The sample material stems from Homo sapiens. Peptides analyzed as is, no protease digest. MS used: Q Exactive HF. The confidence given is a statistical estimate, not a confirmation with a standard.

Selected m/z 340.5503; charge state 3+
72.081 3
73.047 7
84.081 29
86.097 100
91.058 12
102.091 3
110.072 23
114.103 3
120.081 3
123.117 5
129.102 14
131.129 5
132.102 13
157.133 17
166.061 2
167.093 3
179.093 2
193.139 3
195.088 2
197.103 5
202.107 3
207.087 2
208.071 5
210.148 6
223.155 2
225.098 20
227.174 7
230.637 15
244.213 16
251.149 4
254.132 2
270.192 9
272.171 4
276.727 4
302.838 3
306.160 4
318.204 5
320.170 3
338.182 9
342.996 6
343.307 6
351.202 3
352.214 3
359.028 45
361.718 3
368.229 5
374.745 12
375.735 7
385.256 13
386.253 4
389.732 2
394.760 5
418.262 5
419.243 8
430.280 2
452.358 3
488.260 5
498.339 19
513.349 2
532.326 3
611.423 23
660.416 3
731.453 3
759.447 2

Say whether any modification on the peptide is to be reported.
No, none.

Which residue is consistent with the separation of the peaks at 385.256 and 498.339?
Difference 113.083, in line with leucine or isoleucine (L/I) (residue mass 113.084).

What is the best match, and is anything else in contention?
ALSHLLPRL
Probability correct: 98%

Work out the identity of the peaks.
86.097 [imm L/I]; 611.423 [y5]; 110.072 [imm H]; 225.098 [int SH]; 498.339 [y4]; 157.133 [a2]; 385.256 [y3]; 132.102 [y1]; 374.745 [y6++]; 270.192 [y2-H2O]; 338.182 [int LSH]; 227.174 [int LL]; 197.103 [int SH-CO]; 418.262 [y7++]; 368.229 [y3-NH3]; 251.149 [int HL]; 320.170 [int LSH-H2O]; 731.453 [y6-NH3]; 223.155 [int HL-CO]; 207.087 [int SH-H2O]

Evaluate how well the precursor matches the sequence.
Since the calculated m/z is 340.5502, the error works out to +0.3 ppm.